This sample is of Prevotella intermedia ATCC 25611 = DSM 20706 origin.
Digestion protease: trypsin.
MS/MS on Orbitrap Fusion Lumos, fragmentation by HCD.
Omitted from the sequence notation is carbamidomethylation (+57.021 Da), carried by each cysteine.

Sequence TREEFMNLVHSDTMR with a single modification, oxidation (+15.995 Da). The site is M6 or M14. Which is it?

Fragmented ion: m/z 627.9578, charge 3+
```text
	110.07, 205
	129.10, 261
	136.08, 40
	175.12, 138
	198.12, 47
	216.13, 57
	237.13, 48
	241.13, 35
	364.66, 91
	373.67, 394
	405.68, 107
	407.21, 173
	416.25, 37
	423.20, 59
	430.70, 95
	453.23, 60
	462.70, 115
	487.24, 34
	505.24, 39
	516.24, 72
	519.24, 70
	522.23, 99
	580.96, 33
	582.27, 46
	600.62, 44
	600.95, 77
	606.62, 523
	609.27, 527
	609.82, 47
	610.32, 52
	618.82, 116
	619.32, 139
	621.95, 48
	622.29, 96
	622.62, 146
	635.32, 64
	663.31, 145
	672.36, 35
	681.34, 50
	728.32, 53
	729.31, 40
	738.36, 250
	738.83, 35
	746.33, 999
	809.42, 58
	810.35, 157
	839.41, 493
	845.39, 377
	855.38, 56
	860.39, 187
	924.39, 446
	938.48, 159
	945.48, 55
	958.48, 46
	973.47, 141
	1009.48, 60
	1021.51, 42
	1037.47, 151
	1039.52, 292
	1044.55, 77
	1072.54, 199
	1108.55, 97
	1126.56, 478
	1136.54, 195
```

When tested against y5 at 609.27, y6 at 746.33 and b7 at 924.39, the placement at M6 holds and the placement at M14 does not. The modification is assigned to M6: TREEFM[Oxidation]NLVHSDTMR.

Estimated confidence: near certain
Peak identities:
110.07 Imm-H
175.12 y1
237.13 int. VH
241.13 b2-NH3
364.66 y6-H2O²⁺
373.67 y6²⁺
405.68 b6²⁺
407.21 y3
423.20 y7²⁺
462.70 b7²⁺
516.24 b4
519.24 b8²⁺
522.23 y4
606.62 prec-CH4SO³⁺
609.27 y5
621.95 prec-H2O³⁺
622.29 prec-NH3³⁺
622.62 prec-NH3³⁺ 13C
635.32 a5
663.31 b5
728.32 y6-H2O
729.31 y6-NH3
746.33 y6
810.35 b6
845.39 y7
860.39 b7-CH4SO
924.39 b7
958.48 y8
973.47 b8-CH4SO
1009.48 a8
1037.47 b8
1072.54 b9-CH4SO
1108.55 a9
1136.54 b9